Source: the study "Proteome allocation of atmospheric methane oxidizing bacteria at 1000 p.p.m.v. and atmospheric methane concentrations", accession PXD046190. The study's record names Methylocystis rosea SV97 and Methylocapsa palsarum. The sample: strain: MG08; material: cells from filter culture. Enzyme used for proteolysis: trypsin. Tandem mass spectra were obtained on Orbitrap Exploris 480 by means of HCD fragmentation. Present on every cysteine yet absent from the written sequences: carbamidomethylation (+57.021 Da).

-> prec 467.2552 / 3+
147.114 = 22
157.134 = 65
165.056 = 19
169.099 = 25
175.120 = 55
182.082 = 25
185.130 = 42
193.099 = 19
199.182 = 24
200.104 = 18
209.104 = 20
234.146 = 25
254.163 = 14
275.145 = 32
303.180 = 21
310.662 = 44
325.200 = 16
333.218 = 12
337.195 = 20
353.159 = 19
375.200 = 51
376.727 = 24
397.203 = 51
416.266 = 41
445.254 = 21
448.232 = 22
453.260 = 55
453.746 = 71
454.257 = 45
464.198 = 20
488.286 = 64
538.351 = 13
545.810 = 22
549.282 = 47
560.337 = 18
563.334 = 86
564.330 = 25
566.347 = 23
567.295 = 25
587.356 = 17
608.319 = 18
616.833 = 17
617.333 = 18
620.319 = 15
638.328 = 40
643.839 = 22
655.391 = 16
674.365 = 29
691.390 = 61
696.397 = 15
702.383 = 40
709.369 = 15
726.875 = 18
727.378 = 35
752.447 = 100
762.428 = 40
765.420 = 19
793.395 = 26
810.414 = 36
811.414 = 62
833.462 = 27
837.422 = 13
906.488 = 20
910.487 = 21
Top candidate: HAGSITAAQFLQR
Confidence: 0.99
Mods: none; Elemental formula: C61H98N20O18; Calculated monoisotopic mass: 1398.7368 Da; Error: +5.0 ppm; Intensity explained: 32%; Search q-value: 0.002; Source protein: Probable cytosol aminopeptidase (pepA, A0A1I3WEH1); Position in protein: 496-508; Measured neutral mass: 1398.744 Da
Marked peaks:
y1 175.120
b2 209.104
b6-H2O²⁺ 275.145
y2 303.180
b7-H2O²⁺ 310.662
b4 353.159
y3 416.266
b5-H2O 448.232
b11²⁺ 549.282
y4 563.334
b6 567.295
b7-H2O 620.319
b7 638.328
y5-NH3 674.365
y5 691.390
b8 709.369
y6 762.428
y7 833.462
b9 837.422